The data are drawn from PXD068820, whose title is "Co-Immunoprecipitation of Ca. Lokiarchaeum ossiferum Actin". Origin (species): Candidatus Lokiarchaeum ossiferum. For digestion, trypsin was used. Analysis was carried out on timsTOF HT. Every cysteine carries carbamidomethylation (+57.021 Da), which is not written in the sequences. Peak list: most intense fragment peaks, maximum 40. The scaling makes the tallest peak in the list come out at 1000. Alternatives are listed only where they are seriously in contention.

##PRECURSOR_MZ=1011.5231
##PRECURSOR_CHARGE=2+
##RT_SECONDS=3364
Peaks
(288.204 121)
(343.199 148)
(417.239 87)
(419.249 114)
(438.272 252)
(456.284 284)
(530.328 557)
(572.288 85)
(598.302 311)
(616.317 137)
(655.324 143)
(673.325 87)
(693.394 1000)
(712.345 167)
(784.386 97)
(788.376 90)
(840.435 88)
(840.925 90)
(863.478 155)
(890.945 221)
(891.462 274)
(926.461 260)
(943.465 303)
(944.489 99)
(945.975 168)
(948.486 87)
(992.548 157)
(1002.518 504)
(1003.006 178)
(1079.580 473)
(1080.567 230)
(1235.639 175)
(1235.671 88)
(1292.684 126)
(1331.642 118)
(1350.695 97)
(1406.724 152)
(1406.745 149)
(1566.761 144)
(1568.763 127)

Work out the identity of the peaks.
288.204 (y2+) | 343.199 (b4+) | 417.239 (y3+) | 438.272 (b5-H2O+) | 456.284 (b5+) | 530.328 (y4+) | 598.302 (b6-H2O+) | 616.317 (b6+) | 655.324 (b7-H2O+) | 673.325 (b7+) | 693.394 (y5+) | 712.345 (b8-H2O+) | 840.435 (y16++) | 890.945 (y17++) | 926.461 (y18++) | 943.465 (b11+) | 945.975 (b19++) | 992.548 (y8+) | 1002.518 (p-H2O++) | 1003.006 (p-NH3++) | 1079.580 (y9+) | 1235.671 (y11+) | 1292.684 (y12+) | 1406.724 (y14+) | 1566.761 (y15+)

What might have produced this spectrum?
GLATLCGGGGVSEAVYLERL [almost certain, 99%]

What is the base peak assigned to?
That's y5+ at m/z 693.394, in other words the last 5 residues (YLERL), charge 1+.

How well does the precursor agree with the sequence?
That is an error of +3.2 ppm, since the calculated m/z is 1011.5199.